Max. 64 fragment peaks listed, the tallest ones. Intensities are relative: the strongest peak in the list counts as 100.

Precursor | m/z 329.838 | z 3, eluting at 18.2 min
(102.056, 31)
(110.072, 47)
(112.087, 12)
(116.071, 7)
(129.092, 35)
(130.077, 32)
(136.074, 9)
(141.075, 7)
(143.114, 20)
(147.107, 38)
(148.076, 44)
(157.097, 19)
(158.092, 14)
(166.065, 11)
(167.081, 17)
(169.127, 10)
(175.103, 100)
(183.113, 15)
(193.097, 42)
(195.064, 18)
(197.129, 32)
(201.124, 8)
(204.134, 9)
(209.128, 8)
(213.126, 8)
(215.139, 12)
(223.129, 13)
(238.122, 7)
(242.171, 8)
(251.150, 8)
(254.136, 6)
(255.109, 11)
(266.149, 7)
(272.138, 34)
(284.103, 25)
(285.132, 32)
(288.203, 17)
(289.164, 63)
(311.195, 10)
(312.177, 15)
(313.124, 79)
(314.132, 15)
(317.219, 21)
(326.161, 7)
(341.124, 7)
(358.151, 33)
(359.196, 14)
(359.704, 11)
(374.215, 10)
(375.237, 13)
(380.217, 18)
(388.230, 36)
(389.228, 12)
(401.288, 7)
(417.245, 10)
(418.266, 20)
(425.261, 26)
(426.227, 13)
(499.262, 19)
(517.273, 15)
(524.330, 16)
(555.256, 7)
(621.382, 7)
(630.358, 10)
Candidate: [+57.0215]-YHIEVNR, 50%; else YH[+57.0215]IEVNR, 25%
Measured neutral mass: 986.492 Da
Interpreted peaks (best match): 102.056 = Imm-E | 110.072 = Imm-H | 112.087 = Imm-R-NH3 | 136.074 = Imm-Y | 158.092 = y1-NH3 | 193.097 = a1 | 272.138 = y2-NH3 | 289.164 = y2 | 358.151 = b2 | 388.230 = y3 | 499.262 = y4-H2O | 517.273 = y4 | 630.358 = y5

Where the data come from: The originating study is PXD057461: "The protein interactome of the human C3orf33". The sample derives from Homo sapiens. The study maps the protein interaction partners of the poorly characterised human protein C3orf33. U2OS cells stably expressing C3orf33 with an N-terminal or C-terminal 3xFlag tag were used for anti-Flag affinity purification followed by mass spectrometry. Sample conditions: strain: U2OS; material: cells; genotype: stable expression of 3xFlag-tagged C3orf33; treatment: anti-Flag affinity purification; medium: DMEM high glucose with 10% FBS; extract: anti-Flag bead eluate (3xFlag peptide competition). Enzyme: trypsin. Run on Q Exactive.